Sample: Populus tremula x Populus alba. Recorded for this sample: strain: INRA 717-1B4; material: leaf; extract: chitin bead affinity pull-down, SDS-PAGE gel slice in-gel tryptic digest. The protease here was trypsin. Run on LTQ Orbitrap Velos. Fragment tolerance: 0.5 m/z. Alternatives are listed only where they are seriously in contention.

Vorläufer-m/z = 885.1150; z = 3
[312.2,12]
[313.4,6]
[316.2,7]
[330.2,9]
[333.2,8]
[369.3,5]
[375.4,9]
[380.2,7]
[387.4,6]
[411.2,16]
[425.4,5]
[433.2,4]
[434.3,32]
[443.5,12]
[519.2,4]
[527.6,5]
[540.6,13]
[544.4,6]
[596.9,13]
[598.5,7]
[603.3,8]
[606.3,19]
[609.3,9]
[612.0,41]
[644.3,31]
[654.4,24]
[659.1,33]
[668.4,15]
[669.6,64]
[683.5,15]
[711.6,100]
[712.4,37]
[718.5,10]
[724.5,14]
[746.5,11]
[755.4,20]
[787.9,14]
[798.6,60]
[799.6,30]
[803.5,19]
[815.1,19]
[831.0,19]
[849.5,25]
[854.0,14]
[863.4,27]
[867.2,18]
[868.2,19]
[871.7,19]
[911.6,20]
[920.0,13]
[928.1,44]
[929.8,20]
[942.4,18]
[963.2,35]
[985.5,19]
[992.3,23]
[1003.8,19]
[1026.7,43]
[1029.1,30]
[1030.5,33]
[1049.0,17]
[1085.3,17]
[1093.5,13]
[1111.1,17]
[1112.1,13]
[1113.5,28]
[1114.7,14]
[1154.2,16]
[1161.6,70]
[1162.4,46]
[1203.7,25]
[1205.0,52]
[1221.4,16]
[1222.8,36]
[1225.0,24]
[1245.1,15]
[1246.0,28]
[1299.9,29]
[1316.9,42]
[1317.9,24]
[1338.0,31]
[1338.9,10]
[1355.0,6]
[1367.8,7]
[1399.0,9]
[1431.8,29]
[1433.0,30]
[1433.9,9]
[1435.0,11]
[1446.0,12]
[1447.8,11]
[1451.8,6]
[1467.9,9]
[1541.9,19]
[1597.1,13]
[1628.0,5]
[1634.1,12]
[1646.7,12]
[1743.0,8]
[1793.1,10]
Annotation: {"434.3": "y4", "654.4": "y6 +GY", "711.6": "y7 +G", "798.6": "y8 +S", "911.6": "y9 +I", "1026.7": "y10 +D", "1222.8": "y12 +PV", "612.0": "y12 2+", "669.6": "y13 2+ +D", "1049.0": "y21 2+", "1113.5": "y22 2+ +E", "387.4": "b8 2+", "1203.7": "b12", "1316.9": "b13 +L", "659.1": "b13 2+", "1431.8": "b14 +D", "1628.0": "b16 +PV", "1743.0": "b17 +D", "1029.1": "b21 2+", "1205.0": "b24 2+ +YTS", "312.2": "b3-H2O", "668.4": "b7-H2O", "963.2": "b19-H2O 2+", "712.4": "y7 isotope", "799.6": "y8 isotope", "1317.9": "b13 isotope"}
Candidate peptides:
  DLTVEAGSGLM(ox)ILDPVDISGGYTSVK (99%)
Molecular formula: C115H189N27O42S
Theoretical neutral mass: 2652.3204 Da
Precursor error: +1.0 ppm
Share of listed intensity explained: 42%
Backbone bonds with an ion: 14 of 25
Neutral mass: 2652.323 Da
Residues whose order the peaks leave open: D1-V4, A6-S8, G9-I12, P15-V16, T23-S24, V25-K26